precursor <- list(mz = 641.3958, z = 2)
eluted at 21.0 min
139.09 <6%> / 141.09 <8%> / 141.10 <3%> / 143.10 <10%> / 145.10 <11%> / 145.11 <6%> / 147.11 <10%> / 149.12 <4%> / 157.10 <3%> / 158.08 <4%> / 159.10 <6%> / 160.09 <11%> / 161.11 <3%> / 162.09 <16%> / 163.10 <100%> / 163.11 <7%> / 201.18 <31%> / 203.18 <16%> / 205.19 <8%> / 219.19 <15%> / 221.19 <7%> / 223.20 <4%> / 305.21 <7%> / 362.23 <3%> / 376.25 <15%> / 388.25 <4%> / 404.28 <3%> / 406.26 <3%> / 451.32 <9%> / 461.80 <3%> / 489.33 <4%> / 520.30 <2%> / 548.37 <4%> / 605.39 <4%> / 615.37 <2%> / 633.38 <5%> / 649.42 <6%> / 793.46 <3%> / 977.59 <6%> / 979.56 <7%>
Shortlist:
- [iTRAQ8plex]-ALGSPTK[iTRAQ8plex]: 90%
Elemental formula: C43[13C]14H100N14[15N]2O16
Calculated monoisotopic mass: 1280.7914 Da
Explained intensity: 15%
Bonds covered: 4 of 6
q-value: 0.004
From protein: N-acetylneuraminate-9-phosphate synthase (NANS, Q9NR45)
Organism: Homo sapiens
Observed mass: 1280.777 Da
Order not shown by the fragments: G3-S4, P5-T6
Peak labels:
intact tag: 305.21
b1+: 376.25
y1+: 451.32
b2+: 489.33
a4+: 605.39
b4-H2O+: 615.37
b4+: 633.38
y3+: 649.42
y5+: 793.46

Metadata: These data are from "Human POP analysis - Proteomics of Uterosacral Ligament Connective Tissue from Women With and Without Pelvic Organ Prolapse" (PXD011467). The sample comes from Homo sapiens. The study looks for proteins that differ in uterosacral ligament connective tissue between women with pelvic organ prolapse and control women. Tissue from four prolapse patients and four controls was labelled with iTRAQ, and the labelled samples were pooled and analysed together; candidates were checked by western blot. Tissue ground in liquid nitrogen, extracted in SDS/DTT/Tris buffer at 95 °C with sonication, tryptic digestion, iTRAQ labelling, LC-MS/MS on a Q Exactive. Peptides were generated by digestion with trypsin. For these measurements the instrument was Q Exactive.